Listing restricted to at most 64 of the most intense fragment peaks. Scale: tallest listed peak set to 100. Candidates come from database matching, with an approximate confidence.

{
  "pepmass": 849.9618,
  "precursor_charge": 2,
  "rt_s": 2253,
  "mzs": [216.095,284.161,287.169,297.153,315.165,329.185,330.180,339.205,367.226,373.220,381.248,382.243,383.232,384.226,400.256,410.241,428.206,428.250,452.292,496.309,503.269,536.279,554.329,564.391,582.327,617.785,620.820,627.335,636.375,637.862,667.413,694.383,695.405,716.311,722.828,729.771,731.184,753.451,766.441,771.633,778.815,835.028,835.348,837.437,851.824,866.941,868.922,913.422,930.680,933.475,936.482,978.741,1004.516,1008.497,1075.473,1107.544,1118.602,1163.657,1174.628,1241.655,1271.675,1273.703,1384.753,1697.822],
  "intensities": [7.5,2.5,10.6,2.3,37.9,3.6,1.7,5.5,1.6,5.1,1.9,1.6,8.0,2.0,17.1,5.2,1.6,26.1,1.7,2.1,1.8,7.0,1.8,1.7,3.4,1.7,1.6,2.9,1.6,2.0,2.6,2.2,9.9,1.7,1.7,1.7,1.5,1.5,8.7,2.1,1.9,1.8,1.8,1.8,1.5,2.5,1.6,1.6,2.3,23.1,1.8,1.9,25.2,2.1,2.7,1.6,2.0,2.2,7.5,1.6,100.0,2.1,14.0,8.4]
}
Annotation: y3 at 373.22 | y4 at 536.28 | y8 at 933.48 | y9 at 1004.52 | y11 at 1174.63 | y12 at 1271.68 | y13 at 1384.75 | b3 at 216.10 | b4 at 315.17 | b5 at 428.25 | b7 at 582.33 | b8 at 695.41 | b9 at 766.44 | b13 at 1163.66 | y12-H2O++ at 627.34 | b4-H2O at 297.15 | b5-H2O at 410.24 | a4 at 287.17 | a5 at 400.26 | a7 at 554.33 | a8 at 667.41 | int. AVLP at 381.25
Possible sequences: {"SGAVLPGIAPSNVYPTR": "firm"}
Calculated monoisotopic mass: 1697.9101 Da | Intensity explained: 77% | Bonds covered: 9 of 16 | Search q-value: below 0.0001 | Source protein: CoA-transferase family III protein (CCNA_03677, A0A0H3CE04) | Protein positions: 230-246 | Neutral mass: 1697.909 Da

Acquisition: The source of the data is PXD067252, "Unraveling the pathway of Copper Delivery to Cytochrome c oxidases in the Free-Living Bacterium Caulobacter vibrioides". Organism: Caulobacter vibrioides NA1000. Sample details: strain: NA1000; material: whole cells. enzyme=trypsin. Instrument for these spectra: timsTOF Pro.